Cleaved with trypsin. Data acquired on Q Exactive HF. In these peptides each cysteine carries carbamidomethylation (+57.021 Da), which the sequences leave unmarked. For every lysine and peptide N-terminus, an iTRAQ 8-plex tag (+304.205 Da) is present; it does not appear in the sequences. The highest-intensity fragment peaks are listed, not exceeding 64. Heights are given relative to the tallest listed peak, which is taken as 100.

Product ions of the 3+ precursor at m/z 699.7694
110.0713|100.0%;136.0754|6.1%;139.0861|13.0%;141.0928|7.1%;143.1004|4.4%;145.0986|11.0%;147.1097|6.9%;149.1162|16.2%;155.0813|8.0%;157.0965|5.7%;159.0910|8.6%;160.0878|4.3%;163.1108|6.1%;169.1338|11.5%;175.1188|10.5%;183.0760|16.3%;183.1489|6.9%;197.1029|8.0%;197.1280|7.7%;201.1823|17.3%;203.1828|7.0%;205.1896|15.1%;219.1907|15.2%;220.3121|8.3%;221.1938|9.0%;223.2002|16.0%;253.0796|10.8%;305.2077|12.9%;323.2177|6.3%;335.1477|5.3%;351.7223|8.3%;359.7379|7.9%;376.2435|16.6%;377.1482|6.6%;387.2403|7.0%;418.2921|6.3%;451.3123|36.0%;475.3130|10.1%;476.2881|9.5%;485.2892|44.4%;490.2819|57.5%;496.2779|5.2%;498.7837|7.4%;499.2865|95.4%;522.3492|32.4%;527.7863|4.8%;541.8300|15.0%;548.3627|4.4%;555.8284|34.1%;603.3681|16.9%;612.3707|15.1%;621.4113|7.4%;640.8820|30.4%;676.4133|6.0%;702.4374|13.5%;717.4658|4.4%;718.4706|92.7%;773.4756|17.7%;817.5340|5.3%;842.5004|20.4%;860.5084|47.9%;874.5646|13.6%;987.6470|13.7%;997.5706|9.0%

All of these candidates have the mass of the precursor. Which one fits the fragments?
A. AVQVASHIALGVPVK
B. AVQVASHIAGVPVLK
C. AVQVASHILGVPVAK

Option: C; peptide: AVQVASHILGVPVAK.

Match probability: 0.99
Marked peaks: 110.0713 imm H, 157.0965 int. GV, 169.1338 int. VP-CO, 197.1280 int. VP, 305.2077 cleaved tag, 359.7379 y4^2, 376.2435 b1, 451.3123 y1, 475.3130 b2, 490.2819 b7-H2O^2, 499.2865 b7^2, 522.3492 y2, 555.8284 b8^2, 603.3681 b3, 612.3707 b9^2, 621.4113 y3, 640.8820 b10^2, 702.4374 b4, 718.4706 y4, 773.4756 b5, 817.5340 y5, 842.5004 b6-H2O, 860.5084 b6, 874.5646 y6, 987.6470 y7, 997.5706 b7